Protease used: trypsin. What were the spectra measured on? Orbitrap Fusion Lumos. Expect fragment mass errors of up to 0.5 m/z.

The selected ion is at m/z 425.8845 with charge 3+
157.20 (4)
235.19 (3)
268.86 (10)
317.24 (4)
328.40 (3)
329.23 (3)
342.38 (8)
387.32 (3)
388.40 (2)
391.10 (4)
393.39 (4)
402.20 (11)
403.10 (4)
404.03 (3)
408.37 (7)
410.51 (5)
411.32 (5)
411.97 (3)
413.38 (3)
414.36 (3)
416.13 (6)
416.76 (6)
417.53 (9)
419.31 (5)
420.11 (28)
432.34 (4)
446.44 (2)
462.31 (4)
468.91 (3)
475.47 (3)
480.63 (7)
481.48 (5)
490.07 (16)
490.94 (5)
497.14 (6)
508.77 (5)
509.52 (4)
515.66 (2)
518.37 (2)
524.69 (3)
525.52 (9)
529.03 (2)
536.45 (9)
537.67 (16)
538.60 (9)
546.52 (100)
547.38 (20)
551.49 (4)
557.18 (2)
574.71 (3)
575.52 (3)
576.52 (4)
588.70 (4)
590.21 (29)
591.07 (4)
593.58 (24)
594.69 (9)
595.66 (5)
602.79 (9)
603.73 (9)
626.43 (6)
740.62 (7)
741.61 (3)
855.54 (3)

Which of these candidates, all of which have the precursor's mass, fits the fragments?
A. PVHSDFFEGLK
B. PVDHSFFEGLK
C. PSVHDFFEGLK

Best fit: C
Matches (b and y ions) = 12 for A, 12 for B and 14 for C.

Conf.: 99%
Fragment ions:
317.24  y3
446.44  y4
593.58  y5
740.62  y6
855.54  y7
546.52  y9^2
590.21  y10^2
536.45  b5
268.86  b5^2
342.38  b6^2
537.67  y9-18^2
594.69  y5 iso1
741.61  y6 iso1